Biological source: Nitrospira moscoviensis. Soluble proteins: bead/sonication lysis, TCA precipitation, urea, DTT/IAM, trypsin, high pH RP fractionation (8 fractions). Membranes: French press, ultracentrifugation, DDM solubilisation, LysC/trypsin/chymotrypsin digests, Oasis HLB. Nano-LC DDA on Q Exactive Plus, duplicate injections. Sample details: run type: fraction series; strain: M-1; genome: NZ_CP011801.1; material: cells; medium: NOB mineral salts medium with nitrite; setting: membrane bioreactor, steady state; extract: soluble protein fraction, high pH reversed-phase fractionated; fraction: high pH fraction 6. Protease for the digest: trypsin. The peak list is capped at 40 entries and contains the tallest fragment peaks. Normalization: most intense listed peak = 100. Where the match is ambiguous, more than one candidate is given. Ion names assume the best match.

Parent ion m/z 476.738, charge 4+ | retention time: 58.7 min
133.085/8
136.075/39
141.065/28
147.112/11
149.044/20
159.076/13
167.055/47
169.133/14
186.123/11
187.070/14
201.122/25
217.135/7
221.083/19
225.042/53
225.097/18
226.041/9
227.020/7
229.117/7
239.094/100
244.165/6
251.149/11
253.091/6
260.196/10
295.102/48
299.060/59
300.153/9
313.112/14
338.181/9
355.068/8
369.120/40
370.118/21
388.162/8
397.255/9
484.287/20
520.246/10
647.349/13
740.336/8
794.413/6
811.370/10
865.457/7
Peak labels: 136.075 -> Imm-Y; 147.112 -> y1; 159.076 -> a2; 187.070 -> b2; 260.196 -> y2; 300.153 -> b3; 338.181 -> internal-SHL; 388.162 -> internal-YSH; 397.255 -> y3; 484.287 -> y4; 520.246 -> b9²⁺; 647.349 -> y5; 794.413 -> y6; 811.370 -> b7; 865.457 -> y7
Candidate: ADLMKDHVEAFYSHLK - 99%
Molecular formula: C86H130N22O25S | Backbone bonds with an ion: 10 of 15 | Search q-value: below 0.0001 | Source protein: Tetratricopeptide repeat protein (NITMOv2_3816, A0A0K2GGZ1) | Protein positions: 31-46 | Protein's organism: Nitrospira moscoviensis | Residues whose order the peaks leave open: A1-D2, M4-H7, V8-E9